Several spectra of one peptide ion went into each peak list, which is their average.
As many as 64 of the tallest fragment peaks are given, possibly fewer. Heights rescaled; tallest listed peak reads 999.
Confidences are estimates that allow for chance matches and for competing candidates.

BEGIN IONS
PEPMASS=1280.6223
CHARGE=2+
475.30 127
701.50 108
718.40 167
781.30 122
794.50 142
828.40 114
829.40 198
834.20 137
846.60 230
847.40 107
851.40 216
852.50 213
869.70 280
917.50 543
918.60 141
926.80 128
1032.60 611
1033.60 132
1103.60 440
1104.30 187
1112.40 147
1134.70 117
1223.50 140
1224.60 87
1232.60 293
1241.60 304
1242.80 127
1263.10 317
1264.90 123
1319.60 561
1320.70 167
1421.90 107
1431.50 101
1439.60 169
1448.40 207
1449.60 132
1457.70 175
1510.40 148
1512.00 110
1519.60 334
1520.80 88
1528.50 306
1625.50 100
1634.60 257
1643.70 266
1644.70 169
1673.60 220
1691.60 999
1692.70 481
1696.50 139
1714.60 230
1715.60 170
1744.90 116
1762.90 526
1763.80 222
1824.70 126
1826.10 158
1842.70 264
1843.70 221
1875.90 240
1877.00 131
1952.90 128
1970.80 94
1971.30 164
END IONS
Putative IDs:
- TNVLSAVLAGDAESEADAQQDSLQK 99%
Modified residues: none | Formula: C105H174N30O44 | Matched intensity: 77% | Cleavages seen: 15 of 24 | Protein match: AP-1 complex subunit sigma-1 (vas2, Q9P7N2) | Protein's organism: Schizosaccharomyces pombe | Stretches of unproven order: T1-V7, S22-K25
Ions assigned:
475.30  y4
718.40  y6
917.50  y8
1032.60  y9
1103.60  y10
1232.60  y11
1319.60  y12
1448.40  y13
1519.60  y14
1634.60  y15
1691.60  y16
1762.90  y17
1875.90  y18
869.70  b9
1112.40  b12
1241.60  b13
1457.70  b15
1528.50  b16
1643.70  b17
1714.60  b18
1842.70  b19
1970.80  b20
828.40  y7-H2O
829.40  y7-NH3
781.30  b8-NH3
851.40  b9-H2O
1223.50  b13-H2O
1439.60  b15-H2O
1824.70  b19-H2O
1952.90  b20-H2O
846.60  y7 or y16²⁺
918.60  y8 M+1
1033.60  y9 M+1
1320.70  y12 M+1
1449.60  y13 M+1
1644.70  b17 M+1
1692.70  y16 M+1
1715.60  b18 M+1
1763.80  y17 M+1
1843.70  b19 M+1
1877.00  y18 M+1

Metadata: In terms of species, the sample is from Schizosaccharomyces pombe. Fragmentation technique: CID. Fragment m/z values are accurate only to about 0.5.